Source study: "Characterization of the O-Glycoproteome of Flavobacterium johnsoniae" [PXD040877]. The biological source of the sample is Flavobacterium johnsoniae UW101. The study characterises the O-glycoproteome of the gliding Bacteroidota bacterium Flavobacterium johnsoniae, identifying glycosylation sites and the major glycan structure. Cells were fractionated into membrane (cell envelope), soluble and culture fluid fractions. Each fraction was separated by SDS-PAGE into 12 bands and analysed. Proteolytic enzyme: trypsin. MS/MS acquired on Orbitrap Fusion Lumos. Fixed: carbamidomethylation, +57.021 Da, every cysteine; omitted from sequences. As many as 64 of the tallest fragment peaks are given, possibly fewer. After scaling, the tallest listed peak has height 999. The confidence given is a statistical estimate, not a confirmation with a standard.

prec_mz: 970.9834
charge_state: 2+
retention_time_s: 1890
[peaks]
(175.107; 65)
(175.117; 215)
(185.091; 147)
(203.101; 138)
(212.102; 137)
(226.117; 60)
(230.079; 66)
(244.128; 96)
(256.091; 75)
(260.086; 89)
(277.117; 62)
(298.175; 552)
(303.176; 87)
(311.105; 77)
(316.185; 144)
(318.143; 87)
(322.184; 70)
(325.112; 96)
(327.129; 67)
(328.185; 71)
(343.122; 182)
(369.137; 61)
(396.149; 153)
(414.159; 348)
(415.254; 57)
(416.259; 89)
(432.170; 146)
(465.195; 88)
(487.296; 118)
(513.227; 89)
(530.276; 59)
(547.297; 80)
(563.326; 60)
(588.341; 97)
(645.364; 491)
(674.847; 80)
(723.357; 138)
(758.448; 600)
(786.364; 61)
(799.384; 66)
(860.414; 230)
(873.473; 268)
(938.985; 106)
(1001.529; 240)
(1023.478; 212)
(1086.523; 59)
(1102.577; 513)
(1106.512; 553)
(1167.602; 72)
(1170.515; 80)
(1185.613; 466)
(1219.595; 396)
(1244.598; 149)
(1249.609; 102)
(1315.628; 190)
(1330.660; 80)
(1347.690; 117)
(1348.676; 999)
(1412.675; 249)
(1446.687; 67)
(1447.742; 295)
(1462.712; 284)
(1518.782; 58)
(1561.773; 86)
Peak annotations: 175.117 is y1+ | 322.184 is y2+ | 563.326 is y4+ | 723.357 is y5+ | 860.414 is y6+ | 1023.478 is y7+ | 1170.515 is y8+ | 203.101 is b2+ | 316.185 is b3+ | 415.254 is b4+ | 530.276 is b5+ | 1106.512 is y8-CH4SO+ | 1219.595 is y9-CH4SO+ | 1347.690 is y10-CH4SO+ | 1462.712 is y11-CH4SO+ | 185.091 is b2-H2O+ | 298.175 is b3-H2O+ | 175.107 is a2+ | 938.985 is parent-CH4SO++
Ranking:
1) TTLVDKIM[+15.9949]YHCQLFR - 99%
Molecular formula: C86H137N23O24S2 | Bond coverage: 11 of 14 | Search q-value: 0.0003 | Protein match: Large ribosomal subunit assembly factor BipA (bipA, A5FA32) | Location: 18-32 | Species: Flavobacterium johnsoniae | Precursor neutral mass: 1939.952 Da | Order taken from the database: K6-I7, Q12-L13
Probably mixed in: SDGTAVYM[+15.9949]TQDIGTAIQR (2+), giving 260.086 is b3+ | 303.176 is y2+ | 416.259 is y3+ | 432.170 is b5+ | 487.296 is y4+ | 588.341 is y5+ | 645.364 is y6+ | 758.448 is y7+ | 873.473 is y8+ | 1001.529 is y9+ | 1102.577 is y10+ | 1249.609 is y11+ | 1412.675 is y12+